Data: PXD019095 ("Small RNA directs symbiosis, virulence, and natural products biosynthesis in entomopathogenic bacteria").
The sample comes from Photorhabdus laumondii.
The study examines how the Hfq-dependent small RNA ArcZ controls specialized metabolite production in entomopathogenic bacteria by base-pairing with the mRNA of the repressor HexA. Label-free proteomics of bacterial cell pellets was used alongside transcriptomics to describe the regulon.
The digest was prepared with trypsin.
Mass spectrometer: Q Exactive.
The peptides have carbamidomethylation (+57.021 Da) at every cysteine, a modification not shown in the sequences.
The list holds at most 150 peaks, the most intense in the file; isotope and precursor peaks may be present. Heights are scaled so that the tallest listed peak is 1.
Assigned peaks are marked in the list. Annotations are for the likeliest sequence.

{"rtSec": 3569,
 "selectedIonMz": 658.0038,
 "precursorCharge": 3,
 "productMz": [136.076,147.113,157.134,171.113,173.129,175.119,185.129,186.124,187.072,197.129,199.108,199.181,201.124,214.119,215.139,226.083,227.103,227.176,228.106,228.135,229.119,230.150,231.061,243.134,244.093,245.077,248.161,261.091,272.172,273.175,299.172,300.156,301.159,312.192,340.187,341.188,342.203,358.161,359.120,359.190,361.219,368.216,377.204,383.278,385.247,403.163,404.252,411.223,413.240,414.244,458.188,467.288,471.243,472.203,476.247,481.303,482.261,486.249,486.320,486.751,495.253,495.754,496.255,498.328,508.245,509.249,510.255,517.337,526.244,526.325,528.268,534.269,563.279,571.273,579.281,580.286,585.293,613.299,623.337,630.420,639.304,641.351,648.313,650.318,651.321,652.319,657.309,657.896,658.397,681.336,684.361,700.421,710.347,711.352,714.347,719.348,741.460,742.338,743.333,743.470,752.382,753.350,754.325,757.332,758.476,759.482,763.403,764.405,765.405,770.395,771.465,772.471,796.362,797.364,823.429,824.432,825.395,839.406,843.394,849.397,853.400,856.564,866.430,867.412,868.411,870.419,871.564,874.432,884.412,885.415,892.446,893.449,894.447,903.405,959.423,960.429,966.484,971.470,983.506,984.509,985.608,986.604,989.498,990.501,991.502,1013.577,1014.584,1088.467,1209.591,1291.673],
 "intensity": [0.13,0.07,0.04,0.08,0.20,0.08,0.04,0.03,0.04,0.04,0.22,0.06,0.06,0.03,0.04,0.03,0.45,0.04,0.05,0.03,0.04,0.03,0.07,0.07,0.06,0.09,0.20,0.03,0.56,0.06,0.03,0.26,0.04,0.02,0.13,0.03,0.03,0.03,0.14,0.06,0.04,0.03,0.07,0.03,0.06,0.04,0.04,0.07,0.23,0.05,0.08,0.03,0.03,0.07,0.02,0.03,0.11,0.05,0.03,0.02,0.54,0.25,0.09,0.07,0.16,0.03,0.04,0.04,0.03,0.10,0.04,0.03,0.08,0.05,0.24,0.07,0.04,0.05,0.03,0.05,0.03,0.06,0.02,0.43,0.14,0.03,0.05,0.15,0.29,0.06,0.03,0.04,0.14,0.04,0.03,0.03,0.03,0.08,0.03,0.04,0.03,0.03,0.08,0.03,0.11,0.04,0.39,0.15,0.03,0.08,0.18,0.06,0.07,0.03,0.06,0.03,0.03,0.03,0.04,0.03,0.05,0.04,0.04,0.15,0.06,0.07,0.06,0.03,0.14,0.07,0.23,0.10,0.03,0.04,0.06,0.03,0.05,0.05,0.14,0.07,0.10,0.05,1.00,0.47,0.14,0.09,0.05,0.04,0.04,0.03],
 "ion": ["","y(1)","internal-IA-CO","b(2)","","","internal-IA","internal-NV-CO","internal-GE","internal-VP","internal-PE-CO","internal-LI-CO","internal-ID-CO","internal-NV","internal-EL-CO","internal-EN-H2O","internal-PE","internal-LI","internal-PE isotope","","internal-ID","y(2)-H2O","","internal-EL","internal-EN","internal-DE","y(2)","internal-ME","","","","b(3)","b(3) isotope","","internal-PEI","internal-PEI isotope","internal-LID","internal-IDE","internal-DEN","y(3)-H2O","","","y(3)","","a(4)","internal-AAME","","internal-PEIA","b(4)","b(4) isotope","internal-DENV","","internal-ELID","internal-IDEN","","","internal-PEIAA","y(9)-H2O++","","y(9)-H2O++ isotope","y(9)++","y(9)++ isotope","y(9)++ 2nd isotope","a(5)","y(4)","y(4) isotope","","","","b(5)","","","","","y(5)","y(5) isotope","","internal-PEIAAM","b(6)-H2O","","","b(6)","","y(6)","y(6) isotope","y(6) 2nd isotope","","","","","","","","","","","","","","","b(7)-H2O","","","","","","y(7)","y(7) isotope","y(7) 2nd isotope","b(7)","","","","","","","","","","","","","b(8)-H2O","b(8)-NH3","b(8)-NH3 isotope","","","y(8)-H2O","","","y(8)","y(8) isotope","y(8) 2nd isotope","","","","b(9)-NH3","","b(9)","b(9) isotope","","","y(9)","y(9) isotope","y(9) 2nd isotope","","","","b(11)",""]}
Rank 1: LGELIDENVPEIAAMETK 99%
Modifications: none
Error: +1.3 ppm
Explained intensity: 66%
Bonds covered: 15 of 17
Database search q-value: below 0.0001
Protein match: 5-carboxymethyl-2-hydroxymuconate semialdehyde dehydrogenase (hpaE, A0A6L9JJ76)
Protein positions: 70-87
Species: Photorhabdus laumondii
Precursor neutral mass: 1970.990 Da
Residues the ladder does not order: L1-G2, N8-V9